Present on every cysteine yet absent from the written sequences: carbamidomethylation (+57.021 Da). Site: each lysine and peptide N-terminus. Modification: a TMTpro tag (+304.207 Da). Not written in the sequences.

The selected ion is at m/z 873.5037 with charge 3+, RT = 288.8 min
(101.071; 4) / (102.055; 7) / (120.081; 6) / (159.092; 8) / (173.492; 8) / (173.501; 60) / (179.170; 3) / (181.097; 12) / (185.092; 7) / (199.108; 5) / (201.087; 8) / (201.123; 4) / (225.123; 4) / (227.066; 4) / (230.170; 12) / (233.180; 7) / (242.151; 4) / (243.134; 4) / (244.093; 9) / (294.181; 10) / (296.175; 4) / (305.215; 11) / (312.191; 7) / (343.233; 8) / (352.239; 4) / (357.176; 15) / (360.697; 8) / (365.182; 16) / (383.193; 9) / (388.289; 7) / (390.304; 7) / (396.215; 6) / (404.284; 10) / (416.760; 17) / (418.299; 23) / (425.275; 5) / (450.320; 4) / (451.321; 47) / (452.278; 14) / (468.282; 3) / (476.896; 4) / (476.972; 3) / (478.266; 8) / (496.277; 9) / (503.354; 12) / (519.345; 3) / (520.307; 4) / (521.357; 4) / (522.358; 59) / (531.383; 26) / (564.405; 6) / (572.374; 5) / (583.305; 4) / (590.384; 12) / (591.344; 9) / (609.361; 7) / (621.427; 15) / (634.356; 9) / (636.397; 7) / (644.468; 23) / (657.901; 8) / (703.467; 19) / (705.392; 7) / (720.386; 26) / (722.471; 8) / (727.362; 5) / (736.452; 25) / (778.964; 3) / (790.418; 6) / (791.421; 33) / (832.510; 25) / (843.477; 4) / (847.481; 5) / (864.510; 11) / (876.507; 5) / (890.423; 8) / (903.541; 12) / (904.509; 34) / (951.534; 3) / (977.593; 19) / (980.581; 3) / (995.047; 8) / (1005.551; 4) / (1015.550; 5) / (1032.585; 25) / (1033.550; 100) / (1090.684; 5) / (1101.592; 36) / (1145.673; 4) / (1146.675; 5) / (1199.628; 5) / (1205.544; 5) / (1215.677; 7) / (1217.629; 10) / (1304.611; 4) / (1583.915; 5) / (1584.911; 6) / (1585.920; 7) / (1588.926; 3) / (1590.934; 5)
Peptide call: NTAEALEPSPTLILQDVAK - near certain, 99%
Error: +2.6 ppm
Matched intensity: 43%
Backbone bonds with an ion: 14 of 18
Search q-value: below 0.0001
Protein: Tumor-associated glycoprotein E4 (Pvr, Q60977)
Neutral mass: 2617.489 Da
Residues the ladder does not order: N1-T2, P8-S9, P10-L12
Labelled peaks: 101.071 -> Q immonium; 102.055 -> E immonium; 294.181 -> int(PTL-H2O); 305.215 -> intact tag; 312.191 -> int(PTL); 357.176 -> int(LQD); 383.193 -> int(PSPT); 425.275 -> int(PTLI); 451.321 -> y_1+; 496.277 -> int(PSPTL); 520.307 -> b_2+; 522.358 -> y_2+; 591.344 -> b_3+; 609.361 -> int(PSPTLI); 621.427 -> y_3+; 720.386 -> b_4+; 736.452 -> y_4+; 791.421 -> b_5+; 847.481 -> y_5-NH3+; 864.510 -> y_5+; 876.507 -> a_6+; 904.509 -> b_6+; 977.593 -> y_6+; 1005.551 -> a_7+; 1015.550 -> b_7-H2O+; 1033.550 -> b_7+; 1090.684 -> y_7+; 1199.628 -> b_9-H2O+; 1217.629 -> b_9+

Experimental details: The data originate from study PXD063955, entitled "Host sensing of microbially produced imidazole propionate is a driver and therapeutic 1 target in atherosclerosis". The specimen is from Mus musculus. Proteolytic enzyme: trypsin. Instrument = Orbitrap Fusion; fragmentation = HCD.